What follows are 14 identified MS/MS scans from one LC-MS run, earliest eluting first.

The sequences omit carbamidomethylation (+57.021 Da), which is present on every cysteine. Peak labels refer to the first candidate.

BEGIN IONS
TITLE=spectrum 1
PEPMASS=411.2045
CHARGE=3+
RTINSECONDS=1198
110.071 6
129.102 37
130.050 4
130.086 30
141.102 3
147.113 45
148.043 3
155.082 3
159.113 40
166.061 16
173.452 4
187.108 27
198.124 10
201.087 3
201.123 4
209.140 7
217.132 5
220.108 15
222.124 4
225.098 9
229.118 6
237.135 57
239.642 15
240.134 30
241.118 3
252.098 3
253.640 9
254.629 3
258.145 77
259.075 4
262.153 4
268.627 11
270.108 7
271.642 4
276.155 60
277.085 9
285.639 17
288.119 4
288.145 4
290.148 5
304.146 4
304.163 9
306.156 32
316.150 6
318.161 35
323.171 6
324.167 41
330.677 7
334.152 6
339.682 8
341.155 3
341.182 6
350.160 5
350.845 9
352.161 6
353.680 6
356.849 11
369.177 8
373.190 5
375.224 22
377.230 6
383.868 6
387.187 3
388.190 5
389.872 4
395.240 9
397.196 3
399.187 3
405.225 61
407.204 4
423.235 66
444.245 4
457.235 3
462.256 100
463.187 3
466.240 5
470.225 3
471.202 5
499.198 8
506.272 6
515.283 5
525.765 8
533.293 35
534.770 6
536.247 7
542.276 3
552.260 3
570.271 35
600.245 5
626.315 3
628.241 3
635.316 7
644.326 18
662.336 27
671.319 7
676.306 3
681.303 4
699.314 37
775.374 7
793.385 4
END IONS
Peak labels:
110.071 H immonium
129.102 y1-H2O
130.086 y1-NH3
147.113 y1
159.113 SV-CO internal
187.108 SV internal
201.087 EA internal
201.123 VE-CO internal
209.140 a2
225.098 HS internal
229.118 VE internal
237.135 b2
258.145 y2-H2O
259.075 M(ox)E-H2O internal
270.108 EAS-H2O internal
276.155 y2
277.085 M(ox)E internal
285.639 b5++
288.119 EAS internal
306.156 b3-H2O
316.150 SVE internal
324.167 b3
341.155 b6-H2O++
350.160 b6++
375.224 y3
387.187 EASV internal
389.872 prec-CH4SO+++
395.240 a4
405.225 b4-H2O
423.235 b4
444.245 y4-H2O
462.256 y4
463.187 SVM(ox)E internal
471.202 HSVM(ox) internal
506.272 b5-CH4SO
515.283 y5-H2O
533.293 y5
542.276 a5
552.260 b5-H2O
570.271 b5
635.316 b6-CH4SO
644.326 y6-H2O
662.336 y6
671.319 a6
681.303 b6-H2O
699.314 b6
793.385 b8-CH4SO
Suggested sequence: VHSVM(ox)EASVEK
Estimated confidence: firm
Mods: oxidation on M5
Cleavages seen: 9 of 10

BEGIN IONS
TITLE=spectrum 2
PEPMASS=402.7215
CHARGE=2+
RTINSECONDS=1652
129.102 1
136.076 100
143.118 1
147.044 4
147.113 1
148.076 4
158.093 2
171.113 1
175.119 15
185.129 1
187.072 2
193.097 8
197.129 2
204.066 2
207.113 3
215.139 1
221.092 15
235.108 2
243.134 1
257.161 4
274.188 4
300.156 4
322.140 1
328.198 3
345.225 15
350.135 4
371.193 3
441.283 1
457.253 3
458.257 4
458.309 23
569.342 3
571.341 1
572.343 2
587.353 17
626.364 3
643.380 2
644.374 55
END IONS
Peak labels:
136.076 Y immonium
158.093 y1-NH3
175.119 y1
207.113 a2
235.108 b2
457.253 y4
Suggested sequence: YALPNAR
Estimated confidence: good
Mods: none
Cleavages seen: 3 of 6

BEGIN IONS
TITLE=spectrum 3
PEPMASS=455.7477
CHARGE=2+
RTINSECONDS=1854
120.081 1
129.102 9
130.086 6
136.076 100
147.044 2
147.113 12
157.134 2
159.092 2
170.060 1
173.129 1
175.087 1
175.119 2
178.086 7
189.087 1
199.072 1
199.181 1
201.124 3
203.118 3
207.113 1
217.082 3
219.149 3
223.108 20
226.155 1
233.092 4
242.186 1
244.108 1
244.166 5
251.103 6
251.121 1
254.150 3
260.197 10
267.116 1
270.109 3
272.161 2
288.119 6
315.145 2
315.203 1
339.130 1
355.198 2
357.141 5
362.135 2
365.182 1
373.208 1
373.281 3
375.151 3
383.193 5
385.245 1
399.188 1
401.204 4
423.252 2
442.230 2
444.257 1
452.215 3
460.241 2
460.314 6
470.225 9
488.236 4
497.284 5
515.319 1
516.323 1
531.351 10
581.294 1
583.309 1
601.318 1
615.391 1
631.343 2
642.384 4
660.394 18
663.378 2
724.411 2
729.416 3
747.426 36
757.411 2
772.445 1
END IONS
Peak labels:
129.102 y1-H2O
130.086 y1-NH3
136.076 Y immonium
147.113 y1
173.129 SL-CO internal
189.087 SE-CO internal
199.072 SE-H2O internal
201.124 SL internal
217.082 SE internal
223.108 a2
233.092 b2-H2O
242.186 y2-H2O
251.103 b2
254.150 ASL-H2O internal
260.197 y2
270.109 SEA-H2O internal
272.161 ASL internal
288.119 SEA internal
362.135 b3-H2O
373.281 y3
375.151 SEAS internal
385.245 ASLI internal
401.204 EASL internal
460.314 y4
531.351 y5
642.384 y6-H2O
660.394 y6
729.416 y7-H2O
747.426 y7
Suggested sequence: YSEASLIK
Estimated confidence: firm
Mods: none
Cleavages seen: 7 of 7

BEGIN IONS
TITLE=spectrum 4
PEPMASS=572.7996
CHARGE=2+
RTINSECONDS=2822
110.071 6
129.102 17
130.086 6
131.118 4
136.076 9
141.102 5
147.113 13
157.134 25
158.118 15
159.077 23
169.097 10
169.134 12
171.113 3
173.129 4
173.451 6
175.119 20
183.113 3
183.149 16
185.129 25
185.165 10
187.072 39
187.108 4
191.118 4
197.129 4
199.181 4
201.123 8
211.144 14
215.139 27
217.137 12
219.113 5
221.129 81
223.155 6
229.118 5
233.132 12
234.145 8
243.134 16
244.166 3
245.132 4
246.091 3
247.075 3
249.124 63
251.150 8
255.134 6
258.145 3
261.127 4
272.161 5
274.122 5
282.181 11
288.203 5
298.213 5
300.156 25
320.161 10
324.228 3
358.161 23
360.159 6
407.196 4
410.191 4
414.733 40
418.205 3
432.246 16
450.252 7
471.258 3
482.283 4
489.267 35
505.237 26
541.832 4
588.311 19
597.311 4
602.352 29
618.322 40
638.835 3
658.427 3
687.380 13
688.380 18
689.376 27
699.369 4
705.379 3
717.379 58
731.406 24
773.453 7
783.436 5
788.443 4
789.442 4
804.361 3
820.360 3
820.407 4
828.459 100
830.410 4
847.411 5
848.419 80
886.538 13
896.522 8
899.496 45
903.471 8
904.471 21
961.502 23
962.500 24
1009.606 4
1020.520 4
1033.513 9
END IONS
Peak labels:
129.102 y1-H2O
130.086 y1-NH3
147.113 y1
215.139 a2
243.134 b2
258.145 y2-H2O
358.161 b3
407.196 y3
Suggested sequence: LEDVPALMEK
Estimated confidence: good
Mods: none
Cleavages seen: 4 of 9
Apparently also in the isolation window: ALLCVGNELR (2+), giving y1 175.119, b2 185.129, y2 288.203, b3 298.213, y5 588.311, y6 687.380, y7 847.411

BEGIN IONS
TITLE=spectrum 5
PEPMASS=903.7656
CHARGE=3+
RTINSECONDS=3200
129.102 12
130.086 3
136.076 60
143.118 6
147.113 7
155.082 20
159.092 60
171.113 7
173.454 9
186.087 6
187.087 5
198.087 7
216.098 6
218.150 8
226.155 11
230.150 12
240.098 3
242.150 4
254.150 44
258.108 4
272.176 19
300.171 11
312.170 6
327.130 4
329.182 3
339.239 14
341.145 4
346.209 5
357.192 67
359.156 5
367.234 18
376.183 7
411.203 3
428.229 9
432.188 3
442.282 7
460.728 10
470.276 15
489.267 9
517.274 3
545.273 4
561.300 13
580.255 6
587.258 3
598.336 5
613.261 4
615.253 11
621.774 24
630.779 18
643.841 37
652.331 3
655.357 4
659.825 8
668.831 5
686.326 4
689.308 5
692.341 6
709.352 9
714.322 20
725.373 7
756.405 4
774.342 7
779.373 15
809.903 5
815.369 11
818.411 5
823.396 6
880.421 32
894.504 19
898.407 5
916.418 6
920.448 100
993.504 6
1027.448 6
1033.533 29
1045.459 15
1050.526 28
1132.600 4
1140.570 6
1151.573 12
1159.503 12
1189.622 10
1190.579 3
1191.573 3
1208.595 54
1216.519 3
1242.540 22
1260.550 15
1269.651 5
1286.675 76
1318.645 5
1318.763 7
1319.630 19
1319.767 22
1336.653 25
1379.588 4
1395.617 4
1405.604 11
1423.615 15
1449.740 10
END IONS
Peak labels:
129.102 y1-H2O
130.086 y1-NH3
136.076 Y immonium
147.113 y1
155.082 PG internal
186.087 b2
198.087 NT-H2O internal
216.098 NT internal
254.150 PGV internal
359.156 y3-NH3
367.234 PGVL internal
376.183 y3
432.188 PNGY internal
460.728 y8++
489.267 y4
517.274 y9++
545.273 PNGYL internal
580.255 b10++
587.258 a5
615.253 b5
621.774 b11-H2O++
630.779 b11++
643.841 y12++
652.331 y5
686.326 a6
709.352 y6
714.322 b6
725.373 y13++
815.369 b7
823.396 y7
898.407 b8-H2O
916.418 b8
920.448 y8
1027.448 b9-H2O
1033.533 y9
1045.459 b9
1132.600 y10
1159.503 b10
1189.622 y11
1242.540 b11-H2O
1260.550 b11
1269.651 y12-NH3
1286.675 y12
1319.630 y23++
1395.617 a12
1405.604 b12-H2O
1423.615 b12
1449.740 y13
Suggested sequence: ANYEHVTTENTYPGVLPNGYLNDK
Estimated confidence: firm
Mods: none
Cleavages seen: 20 of 23

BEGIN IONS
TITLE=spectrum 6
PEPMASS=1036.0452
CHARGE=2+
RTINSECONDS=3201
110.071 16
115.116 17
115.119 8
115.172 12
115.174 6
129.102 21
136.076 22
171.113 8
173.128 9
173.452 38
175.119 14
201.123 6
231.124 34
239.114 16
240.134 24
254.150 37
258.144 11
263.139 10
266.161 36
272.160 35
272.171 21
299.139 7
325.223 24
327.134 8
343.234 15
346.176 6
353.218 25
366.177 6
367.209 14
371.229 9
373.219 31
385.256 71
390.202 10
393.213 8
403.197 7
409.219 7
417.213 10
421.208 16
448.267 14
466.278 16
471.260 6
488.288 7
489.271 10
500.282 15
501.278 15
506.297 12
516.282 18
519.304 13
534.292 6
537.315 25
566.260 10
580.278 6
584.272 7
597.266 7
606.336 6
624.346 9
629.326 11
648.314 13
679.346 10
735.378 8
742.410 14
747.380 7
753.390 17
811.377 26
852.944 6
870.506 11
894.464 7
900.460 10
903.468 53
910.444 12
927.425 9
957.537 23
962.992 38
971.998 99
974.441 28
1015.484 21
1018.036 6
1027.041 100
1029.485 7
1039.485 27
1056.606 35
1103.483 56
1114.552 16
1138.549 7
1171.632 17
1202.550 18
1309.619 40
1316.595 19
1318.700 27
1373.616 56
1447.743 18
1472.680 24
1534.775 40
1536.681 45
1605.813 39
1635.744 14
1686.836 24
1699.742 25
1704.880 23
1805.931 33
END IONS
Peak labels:
110.071 H immonium
173.128 TV-CO internal
175.119 y1
201.123 TV internal
239.114 HT internal
240.134 VAS-H2O internal
258.144 VAS internal
266.161 b2
272.171 y2
367.209 b3
385.256 y3
409.219 HTVA internal
448.267 b4-H2O
466.278 b4
500.282 y4
519.304 b5-H2O
537.315 b5
606.336 b6-H2O
624.346 b6
629.326 y5
735.378 b7-H2O
742.410 y6
753.390 b7
852.944 y15++
870.506 y7
894.464 y16-H2O++
900.460 b8
903.468 y16++
957.537 y8
962.992 y17-H2O++
971.998 y17++
1015.484 b9
1027.041 prec-H2O++
1056.606 y9
1114.552 b10
1171.632 y10
1318.700 y11
1447.743 y12
1534.775 y13
1605.813 y14
1686.836 b15
1704.880 y15
1805.931 y16
Suggested sequence: KHTVASEFDVSKLEDLPR
Estimated confidence: firm
Mods: none
Cleavages seen: 17 of 17
Apparently also in the isolation window: IGTVYYGNVEYYM(ox)QPTR (2+), giving b2 171.113, b3 272.160, b4 371.229, y3 373.219, y4 501.278, b5 534.292, y5 648.314, y6 811.377, y7 974.441, y8 1103.483, y9 1202.550, y10 1316.595, y11 1373.616, y12 1536.681, y13 1699.742

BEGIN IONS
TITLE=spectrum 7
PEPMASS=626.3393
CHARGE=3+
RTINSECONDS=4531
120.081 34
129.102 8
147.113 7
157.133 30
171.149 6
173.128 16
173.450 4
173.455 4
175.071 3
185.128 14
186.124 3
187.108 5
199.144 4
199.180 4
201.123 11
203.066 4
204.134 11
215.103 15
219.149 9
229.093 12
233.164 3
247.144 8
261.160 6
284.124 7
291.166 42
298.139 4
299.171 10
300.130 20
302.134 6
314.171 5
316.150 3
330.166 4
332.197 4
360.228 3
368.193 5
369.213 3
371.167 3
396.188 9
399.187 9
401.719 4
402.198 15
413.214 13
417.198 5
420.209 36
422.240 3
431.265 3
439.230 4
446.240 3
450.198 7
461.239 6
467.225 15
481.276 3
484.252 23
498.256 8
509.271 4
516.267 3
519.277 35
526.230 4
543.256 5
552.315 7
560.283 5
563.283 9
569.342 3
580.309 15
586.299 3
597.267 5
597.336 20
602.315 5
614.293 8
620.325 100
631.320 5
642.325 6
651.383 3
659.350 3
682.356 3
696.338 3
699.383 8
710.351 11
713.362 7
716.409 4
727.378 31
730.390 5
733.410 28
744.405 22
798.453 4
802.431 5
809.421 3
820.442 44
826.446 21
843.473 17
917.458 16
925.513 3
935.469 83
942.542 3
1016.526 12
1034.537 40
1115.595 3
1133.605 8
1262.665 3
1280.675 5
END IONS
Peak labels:
120.081 F immonium
129.102 y1-H2O
147.113 y1
157.133 a2
171.149 VV-CO internal
173.128 SL-CO internal
175.071 DS-CO internal
185.128 b2
186.124 y2-H2O
187.108 y2-NH3
199.144 VV internal
201.123 SL internal
203.066 DS internal
204.134 y2
215.103 VD internal
219.149 FV-CO internal
229.093 NN internal
233.164 LF-CO internal
247.144 FV internal
261.160 LF internal
284.124 VDS-H2O internal
291.166 y3
298.139 DSL-H2O internal
299.171 b3
300.130 NNA internal
302.134 VDS internal
314.171 VVD internal
316.150 DSL internal
330.166 TVE internal
332.197 ALF internal
360.228 LFV internal
396.188 b4-NH3
401.719 y8-H2O++
402.198 y4-H2O
413.214 b4
417.198 DSLT internal
420.209 y4
431.265 ALFV internal
446.240 NALF internal
461.239 FVVD internal
467.225 b5-NH3
484.252 b5
519.277 y5
569.342 a6
580.309 b6-NH3
597.336 b6
602.315 y6-H2O
620.325 y6
716.409 a7
727.378 b7-NH3
733.410 y7
744.405 b7
802.431 y8-H2O
820.442 y8
826.446 b8-NH3
843.473 b8
917.458 y9-H2O
925.513 b9-NH3
935.469 y9
942.542 b9
1016.526 y10-H2O
1034.537 y10
1115.595 y11-H2O
1133.605 y11
1262.665 y12-H2O
1280.675 y12
Suggested sequence: ALNNALFVVDSLTVESGK
Estimated confidence: firm
Mods: none
Cleavages seen: 16 of 17

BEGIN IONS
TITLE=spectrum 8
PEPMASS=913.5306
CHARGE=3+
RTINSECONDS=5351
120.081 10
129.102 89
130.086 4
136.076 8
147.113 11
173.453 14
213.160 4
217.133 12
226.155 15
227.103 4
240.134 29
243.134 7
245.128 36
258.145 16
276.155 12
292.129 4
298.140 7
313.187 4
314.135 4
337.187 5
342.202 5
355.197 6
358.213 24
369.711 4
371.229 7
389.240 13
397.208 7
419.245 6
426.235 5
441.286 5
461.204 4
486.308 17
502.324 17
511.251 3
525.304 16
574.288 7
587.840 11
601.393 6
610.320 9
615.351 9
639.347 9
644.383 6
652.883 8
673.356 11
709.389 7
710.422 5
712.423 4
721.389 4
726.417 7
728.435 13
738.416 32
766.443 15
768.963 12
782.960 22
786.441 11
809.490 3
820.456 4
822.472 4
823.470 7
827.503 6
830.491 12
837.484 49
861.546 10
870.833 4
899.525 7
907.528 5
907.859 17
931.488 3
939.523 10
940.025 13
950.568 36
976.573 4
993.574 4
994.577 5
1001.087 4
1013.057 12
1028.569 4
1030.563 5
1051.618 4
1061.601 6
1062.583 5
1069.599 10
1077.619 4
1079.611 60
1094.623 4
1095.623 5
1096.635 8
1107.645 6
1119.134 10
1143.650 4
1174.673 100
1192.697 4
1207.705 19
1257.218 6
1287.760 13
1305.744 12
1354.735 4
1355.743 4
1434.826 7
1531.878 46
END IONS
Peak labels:
120.081 F immonium
129.102 y1-H2O
130.086 y1-NH3
147.113 y1
213.160 VL internal
217.133 PF-CO internal
226.155 b2
227.103 PE internal
243.134 LE internal
245.128 PF internal
258.145 y2-H2O
276.155 y2
298.140 PEA internal
313.187 VNV internal
314.135 PTD internal
337.187 b3-H2O
342.202 VLE internal
355.197 b3
358.213 PFL internal
369.711 b7++
371.229 y3-H2O
389.240 y3
397.208 PEAV internal
419.245 b8++
426.235 b4
461.204 PTDF internal
486.308 KPFL internal
502.324 y4
511.251 PEAVN internal
525.304 b5
574.288 PTDFL internal
587.840 y10++
601.393 y5
610.320 PEAVNV internal
639.347 b6
644.383 y11++
652.883 b12++
673.356 PTDFLV internal
710.422 a7
721.389 b7-NH3
726.417 b13++
738.416 b7
766.443 y13++
782.960 b14++
809.490 a8
820.456 b8-NH3
822.472 b15-H2O++
830.491 y14++
837.484 b8
861.546 y7
870.833 y23+++
907.528 prec-H2O+++
907.859 prec-NH3+++
939.523 b17++
940.025 b17++ 13C
950.568 b9
976.573 y8
1001.087 y17++
1013.057 b18++
1051.618 a10
1061.601 b10-H2O
1062.583 b10-NH3
1069.599 b19++
1077.619 y9
1079.611 b10
1107.645 y19++
1119.134 b20++
1174.673 y10
1192.697 y21++
1207.705 b11
1257.218 y22++
1287.760 y11
1305.744 y23++
1434.826 y12
1531.878 y13
Suggested sequence: KPEAVNVVLEKPFLPTDFLVLLEK
Estimated confidence: firm
Mods: none
Cleavages seen: 23 of 23
Apparently also in the isolation window: YQNVYGAGQSLSNPYTGILSIFSTR (3+), giving b2 292.129, y7 823.470, y9 993.574, y10 1094.623, y12 1354.735

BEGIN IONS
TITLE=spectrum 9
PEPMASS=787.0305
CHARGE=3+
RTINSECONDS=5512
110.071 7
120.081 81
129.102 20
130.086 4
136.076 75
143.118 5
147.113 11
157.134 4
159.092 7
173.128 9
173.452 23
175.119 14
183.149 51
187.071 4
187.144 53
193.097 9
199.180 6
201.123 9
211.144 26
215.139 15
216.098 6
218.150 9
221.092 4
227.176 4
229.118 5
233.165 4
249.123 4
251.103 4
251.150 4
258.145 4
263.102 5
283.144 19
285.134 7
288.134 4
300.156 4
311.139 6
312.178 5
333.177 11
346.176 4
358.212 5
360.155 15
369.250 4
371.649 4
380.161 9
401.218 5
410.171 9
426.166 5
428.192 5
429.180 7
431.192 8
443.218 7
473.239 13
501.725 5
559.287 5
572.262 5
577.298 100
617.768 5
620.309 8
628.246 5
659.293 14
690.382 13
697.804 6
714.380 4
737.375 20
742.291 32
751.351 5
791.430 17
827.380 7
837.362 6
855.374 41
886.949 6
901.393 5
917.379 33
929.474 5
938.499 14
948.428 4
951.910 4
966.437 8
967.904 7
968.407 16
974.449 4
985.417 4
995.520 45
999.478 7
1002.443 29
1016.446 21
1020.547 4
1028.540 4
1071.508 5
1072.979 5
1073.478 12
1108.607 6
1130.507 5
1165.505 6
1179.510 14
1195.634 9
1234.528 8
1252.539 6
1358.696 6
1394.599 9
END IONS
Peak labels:
110.071 H immonium
120.081 F immonium
136.076 Y immonium
175.119 y1
187.144 a2
215.139 b2
312.178 y2
358.212 PIF internal
410.171 FDF internal
443.218 y3
473.239 PIFD internal
572.262 y4
620.309 PIFDF internal
659.293 y5
697.804 y11++
751.351 PIFDFM internal
917.379 y7
967.904 y15++
968.407 y15++ 13C
1016.446 y8
1072.979 y17++
1073.478 y17++ 13C
1179.510 y9
1394.599 y11
Suggested sequence: TLPIFDFMSQYVEESEMHR
Estimated confidence: firm
Mods: none
Cleavages seen: 11 of 18

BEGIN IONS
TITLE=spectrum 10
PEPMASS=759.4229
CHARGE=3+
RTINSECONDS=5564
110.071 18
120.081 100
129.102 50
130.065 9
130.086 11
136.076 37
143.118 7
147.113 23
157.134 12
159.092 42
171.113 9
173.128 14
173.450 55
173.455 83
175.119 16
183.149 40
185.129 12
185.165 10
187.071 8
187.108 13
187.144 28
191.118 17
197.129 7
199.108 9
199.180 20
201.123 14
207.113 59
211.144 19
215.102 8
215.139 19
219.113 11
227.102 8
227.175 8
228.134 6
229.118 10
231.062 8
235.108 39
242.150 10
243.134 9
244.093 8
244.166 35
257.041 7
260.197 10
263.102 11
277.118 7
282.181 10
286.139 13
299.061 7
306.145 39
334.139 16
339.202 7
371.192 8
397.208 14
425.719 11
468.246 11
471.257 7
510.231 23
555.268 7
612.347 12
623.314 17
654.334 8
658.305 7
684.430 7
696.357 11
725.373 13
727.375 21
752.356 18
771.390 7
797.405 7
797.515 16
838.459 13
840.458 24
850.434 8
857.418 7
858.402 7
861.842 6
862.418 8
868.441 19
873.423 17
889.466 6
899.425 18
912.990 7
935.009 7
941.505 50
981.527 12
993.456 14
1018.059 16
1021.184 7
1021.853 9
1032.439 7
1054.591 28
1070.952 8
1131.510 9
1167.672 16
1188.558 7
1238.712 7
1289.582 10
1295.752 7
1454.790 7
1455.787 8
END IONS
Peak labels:
110.071 H immonium
129.102 y1-H2O
130.086 y1-NH3
147.113 y1
242.150 b3
260.197 y2
339.202 b4
471.257 y8++
612.347 y5
727.375 y6
840.458 y7
912.990 y17++
941.505 y8
1018.059 y19++
1054.591 y9
1167.672 y10
1238.712 y11
1454.790 y13
1455.787 y13 13C
Suggested sequence: AGIPIADALDTALLTLDNTHLK
Estimated confidence: firm
Mods: none
Cleavages seen: 13 of 21

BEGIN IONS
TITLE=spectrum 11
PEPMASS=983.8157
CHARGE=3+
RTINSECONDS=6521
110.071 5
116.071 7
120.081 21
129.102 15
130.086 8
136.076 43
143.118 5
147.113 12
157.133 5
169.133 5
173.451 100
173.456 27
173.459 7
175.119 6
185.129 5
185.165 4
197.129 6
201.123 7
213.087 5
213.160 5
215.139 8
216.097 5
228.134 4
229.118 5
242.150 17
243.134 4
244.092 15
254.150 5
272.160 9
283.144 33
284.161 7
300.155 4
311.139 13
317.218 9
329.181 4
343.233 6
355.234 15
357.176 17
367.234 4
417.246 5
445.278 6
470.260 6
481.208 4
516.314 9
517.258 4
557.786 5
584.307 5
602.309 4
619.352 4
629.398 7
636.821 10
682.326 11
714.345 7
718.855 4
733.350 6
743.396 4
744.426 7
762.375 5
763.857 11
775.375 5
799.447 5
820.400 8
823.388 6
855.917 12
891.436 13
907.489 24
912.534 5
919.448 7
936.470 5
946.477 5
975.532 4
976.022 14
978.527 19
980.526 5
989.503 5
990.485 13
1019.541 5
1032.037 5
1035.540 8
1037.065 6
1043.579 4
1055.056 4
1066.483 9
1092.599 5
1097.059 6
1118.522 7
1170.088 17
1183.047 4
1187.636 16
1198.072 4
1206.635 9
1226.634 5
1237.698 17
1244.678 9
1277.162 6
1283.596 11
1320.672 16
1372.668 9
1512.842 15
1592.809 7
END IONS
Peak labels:
136.076 Y immonium
143.118 a2
175.119 y1
254.150 b3-H2O
272.160 b3
367.234 b4-H2O
417.246 y3
733.350 y6
919.448 y8
990.485 y9
1118.522 y20++
1183.047 y21++
1320.672 b12
1372.668 y13
Suggested sequence: GLTLSLEYEDAKQEPDGLASVNSDELR
Estimated confidence: good
Mods: none
Cleavages seen: 10 of 26
Apparently also in the isolation window: YFSTLFEDNLKGSLEDLAYDIAQAVK (3+), giving y1 147.113, b2 311.139, y3 317.218, y4 445.278, y5 516.314, y6 629.398, y7 744.426, y8 907.489, y9 978.527, y11 1206.635, y15 1592.809

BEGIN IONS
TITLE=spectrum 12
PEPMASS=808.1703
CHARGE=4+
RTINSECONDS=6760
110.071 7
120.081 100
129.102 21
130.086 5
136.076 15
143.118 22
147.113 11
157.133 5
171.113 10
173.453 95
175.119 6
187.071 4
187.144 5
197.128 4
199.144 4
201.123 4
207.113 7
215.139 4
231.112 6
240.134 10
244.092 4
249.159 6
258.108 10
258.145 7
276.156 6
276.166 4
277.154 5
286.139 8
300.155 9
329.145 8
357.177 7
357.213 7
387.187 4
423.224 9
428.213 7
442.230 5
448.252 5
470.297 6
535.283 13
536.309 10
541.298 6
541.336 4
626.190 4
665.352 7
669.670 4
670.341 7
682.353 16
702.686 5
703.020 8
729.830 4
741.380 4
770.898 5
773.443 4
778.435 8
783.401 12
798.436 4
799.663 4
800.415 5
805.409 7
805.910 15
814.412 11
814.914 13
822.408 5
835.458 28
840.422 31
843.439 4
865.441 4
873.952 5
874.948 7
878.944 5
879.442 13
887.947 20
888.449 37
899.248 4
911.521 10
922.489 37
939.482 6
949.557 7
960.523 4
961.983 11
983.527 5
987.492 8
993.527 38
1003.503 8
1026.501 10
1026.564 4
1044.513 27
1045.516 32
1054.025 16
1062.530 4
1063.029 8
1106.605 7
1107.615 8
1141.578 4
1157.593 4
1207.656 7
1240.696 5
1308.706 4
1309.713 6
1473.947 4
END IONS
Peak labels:
120.081 F immonium
129.102 y1-H2O
130.086 y1-NH3
147.113 y1
240.134 b2-H2O
258.145 b2
276.156 y2
300.155 GLE internal
329.145 AEQ internal
357.213 b3
387.187 SGLE internal
423.224 y3
442.230 IAEQ internal
470.297 b4
536.309 y4
541.336 b5
665.352 y5
770.898 b13++
778.435 y6
798.436 b7
805.409 b14-H2O++
814.412 b14++
814.914 b14++ 13C
835.458 y7
878.944 b15-H2O++
879.442 b15-NH3++
887.947 b15++
888.449 b15++ 13C
911.521 b8
922.489 y8
993.527 y9
1054.025 b18-NH3++
1062.530 b18++
1063.029 b18++ 13C
1106.605 y10
1107.615 y10 13C
1207.656 y11
1308.706 y12
1309.713 y12 13C
Suggested sequence: KEVIAEQIKNEEESFFTTIASGLELFEK
Estimated confidence: firm
Mods: none
Cleavages seen: 21 of 27

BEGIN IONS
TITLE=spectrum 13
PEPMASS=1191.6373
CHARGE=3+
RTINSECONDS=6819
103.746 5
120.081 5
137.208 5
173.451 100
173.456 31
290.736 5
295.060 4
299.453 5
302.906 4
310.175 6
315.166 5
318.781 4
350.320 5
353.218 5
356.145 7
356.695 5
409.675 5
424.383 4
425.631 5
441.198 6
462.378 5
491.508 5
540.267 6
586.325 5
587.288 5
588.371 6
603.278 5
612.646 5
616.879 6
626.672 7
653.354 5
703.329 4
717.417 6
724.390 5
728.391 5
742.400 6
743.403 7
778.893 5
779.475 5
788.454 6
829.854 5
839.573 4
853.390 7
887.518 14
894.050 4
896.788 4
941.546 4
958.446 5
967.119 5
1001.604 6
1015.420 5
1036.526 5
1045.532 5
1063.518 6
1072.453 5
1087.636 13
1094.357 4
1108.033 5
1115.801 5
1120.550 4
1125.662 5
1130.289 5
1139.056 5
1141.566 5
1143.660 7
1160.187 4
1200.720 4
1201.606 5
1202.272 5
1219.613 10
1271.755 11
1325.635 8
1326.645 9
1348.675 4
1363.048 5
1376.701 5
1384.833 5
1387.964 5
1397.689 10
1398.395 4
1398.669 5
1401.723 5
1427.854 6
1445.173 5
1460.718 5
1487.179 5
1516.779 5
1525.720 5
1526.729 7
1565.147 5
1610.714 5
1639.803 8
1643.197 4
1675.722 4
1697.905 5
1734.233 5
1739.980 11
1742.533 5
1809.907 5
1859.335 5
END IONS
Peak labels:
588.371 y5
717.417 y6
788.454 y7
853.390 b7
887.518 y8
1063.518 b9
1087.636 y10
1120.550 b10
1200.720 y11
1201.606 b11-H2O
1219.613 b11
1271.755 y12
1384.833 y13
1401.723 b13-H2O
1739.980 y16
Suggested sequence: ELDVVHCPIGVSINAQTPEEIAISIVAELTQVK
Estimated confidence: good
Mods: only the fixed ones
Cleavages seen: 13 of 32
Apparently also in the isolation window: ETDLLGLLEAGQYDYLYIYK (2+), giving y2 310.175, y4 586.325, b7 742.400, y10 1325.635, y12 1525.720

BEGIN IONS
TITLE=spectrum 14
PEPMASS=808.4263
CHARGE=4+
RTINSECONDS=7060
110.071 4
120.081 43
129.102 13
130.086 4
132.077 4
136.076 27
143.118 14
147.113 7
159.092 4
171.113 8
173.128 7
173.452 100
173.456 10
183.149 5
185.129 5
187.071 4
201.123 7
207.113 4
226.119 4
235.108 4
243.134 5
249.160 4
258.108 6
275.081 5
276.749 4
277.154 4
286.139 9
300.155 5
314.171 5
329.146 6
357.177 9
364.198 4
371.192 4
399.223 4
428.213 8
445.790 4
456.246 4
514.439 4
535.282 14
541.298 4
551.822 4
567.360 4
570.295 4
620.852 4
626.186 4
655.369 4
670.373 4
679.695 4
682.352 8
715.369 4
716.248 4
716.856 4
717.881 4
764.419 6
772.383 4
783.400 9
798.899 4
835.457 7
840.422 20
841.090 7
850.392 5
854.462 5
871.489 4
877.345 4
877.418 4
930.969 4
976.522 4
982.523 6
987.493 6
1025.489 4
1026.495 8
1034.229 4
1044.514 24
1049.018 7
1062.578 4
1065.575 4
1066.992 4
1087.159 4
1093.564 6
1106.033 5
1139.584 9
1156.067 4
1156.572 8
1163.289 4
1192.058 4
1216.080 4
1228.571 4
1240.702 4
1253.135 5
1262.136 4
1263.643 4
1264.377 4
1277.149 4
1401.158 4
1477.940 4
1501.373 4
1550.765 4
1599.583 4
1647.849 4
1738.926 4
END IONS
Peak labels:
120.081 F immonium
143.118 a2
171.113 b2
258.108 DAA internal
286.139 b3
314.171 ALE internal
357.177 b4
371.192 DAAL internal
428.213 b5
535.282 y5
541.298 b6
570.295 y11-H2O++
682.352 y6
783.400 y7
840.422 y8
854.462 b9
987.493 y9
1026.495 y10-H2O
1044.514 y10
1139.584 y11-H2O
Suggested sequence: AVDAALEAISEALVSGKDVSFIGFGTFSTATR
Estimated confidence: good
Mods: none
Cleavages seen: 12 of 31

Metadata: Organisms in this study: Sulfurospirillum multivorans and Sulfurospirillum cavolei NBRC 109482. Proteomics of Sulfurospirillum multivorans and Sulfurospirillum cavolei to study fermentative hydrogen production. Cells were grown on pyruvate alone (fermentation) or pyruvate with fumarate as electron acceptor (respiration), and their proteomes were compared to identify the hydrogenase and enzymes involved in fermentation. Recorded for this sample: material: cells; extract: crude extract, short SDS gel cleanup. Peptides were produced with trypsin as the protease. Peptides were fragmented with HCD and the spectra were recorded on Orbitrap Fusion.